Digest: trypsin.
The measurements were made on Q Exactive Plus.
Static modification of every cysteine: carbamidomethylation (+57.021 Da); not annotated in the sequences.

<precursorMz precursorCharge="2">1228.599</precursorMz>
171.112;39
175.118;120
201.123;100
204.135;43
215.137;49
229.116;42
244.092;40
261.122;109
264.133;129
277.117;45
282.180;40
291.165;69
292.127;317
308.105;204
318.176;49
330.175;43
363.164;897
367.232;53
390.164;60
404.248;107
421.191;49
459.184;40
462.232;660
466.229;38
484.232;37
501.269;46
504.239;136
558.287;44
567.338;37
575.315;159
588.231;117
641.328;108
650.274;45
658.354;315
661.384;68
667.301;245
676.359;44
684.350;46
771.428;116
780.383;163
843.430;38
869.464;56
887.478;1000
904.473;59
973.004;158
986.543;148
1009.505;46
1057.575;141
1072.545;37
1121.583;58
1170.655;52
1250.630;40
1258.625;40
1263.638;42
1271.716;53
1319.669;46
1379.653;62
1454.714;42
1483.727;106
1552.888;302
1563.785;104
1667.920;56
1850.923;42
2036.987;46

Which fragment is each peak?
y2 = 204.135; y3 = 318.176; y5 = 504.239; y6 = 667.301; y7 = 780.383; y10 = 1121.583; y11 = 1250.630; y12 = 1379.653; y14 = 1563.785; b2 = 308.105; b3 = 421.191; y6-NH3 = 650.274; y18-H2O++ = 1009.505

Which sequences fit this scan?
FCIWSQAALEELDIIYGENGK - secure

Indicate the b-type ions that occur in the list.
b2 and b3.

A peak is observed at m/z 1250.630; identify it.
The signal at m/z 1250.630 is annotated y11: the last 11 residues (ELDIIYGENGK), charge 1+.

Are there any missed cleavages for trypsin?
No site was missed.